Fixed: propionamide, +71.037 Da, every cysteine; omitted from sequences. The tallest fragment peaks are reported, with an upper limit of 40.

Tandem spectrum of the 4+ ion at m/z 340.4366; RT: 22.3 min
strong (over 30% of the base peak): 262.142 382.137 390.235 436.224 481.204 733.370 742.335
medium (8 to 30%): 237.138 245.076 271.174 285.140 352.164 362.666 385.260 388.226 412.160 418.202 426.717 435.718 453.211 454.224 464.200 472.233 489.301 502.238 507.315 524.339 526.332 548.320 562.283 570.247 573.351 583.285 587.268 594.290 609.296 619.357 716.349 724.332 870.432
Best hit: IYIVHDEVKDK
Probability correct: 95%
Molecular formula: C62H99N15O19
Precursor error: -5.0 ppm
Intensity explained: 37%
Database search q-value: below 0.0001
From protein: Proteasome subunit alpha type-3 (PSMA3, P25788)
Protein positions: 198-208
Taxon: Homo sapiens
Specificity: one end was not made by the enzyme
Ions assigned: y(2) = 262.142; b(3) = 390.235; b(7)-H2O(2+) = 426.717; b(7)(2+) = 435.718; int(VHDE) = 481.204; b(4) = 489.301; y(6)-NH3 = 716.349; y(6) = 733.370; b(7) = 870.432

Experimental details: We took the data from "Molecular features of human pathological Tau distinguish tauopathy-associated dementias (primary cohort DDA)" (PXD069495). The sample was prepared from Homo sapiens. Sample details: material: cerebral cortex; clinical group: chronic traumatic encephalopathy; extract: sarkosyl-insoluble fraction. Proteolysis was carried out with trypsin. Acquisition instrument: timsTOF Pro.